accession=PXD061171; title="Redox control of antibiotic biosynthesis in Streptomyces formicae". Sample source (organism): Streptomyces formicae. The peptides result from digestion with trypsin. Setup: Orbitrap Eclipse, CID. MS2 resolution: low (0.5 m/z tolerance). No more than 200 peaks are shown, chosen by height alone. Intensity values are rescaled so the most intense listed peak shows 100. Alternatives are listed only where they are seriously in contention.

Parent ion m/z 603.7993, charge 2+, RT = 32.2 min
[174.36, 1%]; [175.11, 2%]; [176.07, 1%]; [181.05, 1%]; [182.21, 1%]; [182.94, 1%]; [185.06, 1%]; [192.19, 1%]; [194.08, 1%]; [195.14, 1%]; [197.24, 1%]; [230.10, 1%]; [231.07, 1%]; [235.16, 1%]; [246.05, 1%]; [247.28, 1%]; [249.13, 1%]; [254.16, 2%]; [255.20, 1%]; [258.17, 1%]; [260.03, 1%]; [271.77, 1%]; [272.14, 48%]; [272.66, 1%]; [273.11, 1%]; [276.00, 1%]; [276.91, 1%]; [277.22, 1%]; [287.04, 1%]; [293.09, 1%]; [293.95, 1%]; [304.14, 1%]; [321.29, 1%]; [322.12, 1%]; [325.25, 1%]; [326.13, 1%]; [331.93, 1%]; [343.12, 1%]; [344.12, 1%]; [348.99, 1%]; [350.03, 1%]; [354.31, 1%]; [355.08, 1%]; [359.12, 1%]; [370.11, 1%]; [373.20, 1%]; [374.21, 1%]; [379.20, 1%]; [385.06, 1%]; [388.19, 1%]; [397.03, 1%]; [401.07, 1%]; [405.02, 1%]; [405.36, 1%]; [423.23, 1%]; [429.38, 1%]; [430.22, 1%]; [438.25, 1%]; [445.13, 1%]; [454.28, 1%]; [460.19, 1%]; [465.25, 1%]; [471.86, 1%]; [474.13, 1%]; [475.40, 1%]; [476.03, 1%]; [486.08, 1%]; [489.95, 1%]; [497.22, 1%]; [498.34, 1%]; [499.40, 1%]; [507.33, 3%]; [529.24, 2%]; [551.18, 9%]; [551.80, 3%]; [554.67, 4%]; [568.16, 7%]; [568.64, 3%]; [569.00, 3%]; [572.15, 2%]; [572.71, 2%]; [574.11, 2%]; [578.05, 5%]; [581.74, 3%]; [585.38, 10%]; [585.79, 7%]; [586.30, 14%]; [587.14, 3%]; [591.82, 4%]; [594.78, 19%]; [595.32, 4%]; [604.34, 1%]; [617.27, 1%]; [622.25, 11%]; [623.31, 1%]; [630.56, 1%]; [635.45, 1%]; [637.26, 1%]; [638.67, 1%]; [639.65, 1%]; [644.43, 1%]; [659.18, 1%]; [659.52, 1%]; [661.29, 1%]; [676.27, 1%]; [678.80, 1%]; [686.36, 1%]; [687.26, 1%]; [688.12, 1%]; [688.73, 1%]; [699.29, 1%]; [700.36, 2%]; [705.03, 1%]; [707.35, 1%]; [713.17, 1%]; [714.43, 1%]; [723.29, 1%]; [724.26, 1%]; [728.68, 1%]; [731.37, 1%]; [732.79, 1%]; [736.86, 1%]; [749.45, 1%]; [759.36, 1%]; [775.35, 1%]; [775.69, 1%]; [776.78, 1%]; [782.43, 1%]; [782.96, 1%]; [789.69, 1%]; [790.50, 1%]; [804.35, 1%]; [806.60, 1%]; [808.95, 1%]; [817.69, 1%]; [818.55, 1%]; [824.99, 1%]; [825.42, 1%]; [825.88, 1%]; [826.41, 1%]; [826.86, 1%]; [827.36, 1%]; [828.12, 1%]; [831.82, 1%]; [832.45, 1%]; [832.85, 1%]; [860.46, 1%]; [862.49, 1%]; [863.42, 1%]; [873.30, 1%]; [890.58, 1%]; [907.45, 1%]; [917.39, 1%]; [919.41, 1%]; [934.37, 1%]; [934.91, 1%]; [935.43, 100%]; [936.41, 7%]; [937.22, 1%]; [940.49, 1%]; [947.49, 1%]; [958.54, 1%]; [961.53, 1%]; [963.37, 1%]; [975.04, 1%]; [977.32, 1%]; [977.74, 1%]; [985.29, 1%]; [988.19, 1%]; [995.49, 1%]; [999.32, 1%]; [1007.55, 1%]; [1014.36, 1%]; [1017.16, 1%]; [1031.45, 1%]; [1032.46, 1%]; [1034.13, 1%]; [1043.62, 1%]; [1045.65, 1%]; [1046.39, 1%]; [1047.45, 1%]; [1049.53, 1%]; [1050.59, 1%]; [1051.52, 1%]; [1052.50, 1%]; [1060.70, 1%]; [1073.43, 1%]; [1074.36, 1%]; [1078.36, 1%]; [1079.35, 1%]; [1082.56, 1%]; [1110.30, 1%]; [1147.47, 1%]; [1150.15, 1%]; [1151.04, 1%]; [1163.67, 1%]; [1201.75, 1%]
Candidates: {"(+304.21)-SDDTPDPR": "95%"}
Mods: a TMTpro tag on the N-terminus
Chemical formula: C43[13C]7H80N12[15N]2O20
Calculated monoisotopic mass: 1205.5849 Da
Precursor error: -0.7 ppm
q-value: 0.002
Source protein: Phytanoyl-CoA dioxygenase (KY5_6964c, A0A291QK82)
Position in protein: 268-275
Taxon: Streptomyces formicae
Measured neutral mass: 1205.584 Da
Ions assigned:
y2	272.14
b2	507.33
y5-NH3	568.16
y5	585.38
p-H2O(2+)	594.78
b3	622.25
b3 iso1	623.31
b6	935.43
b6 iso1	936.41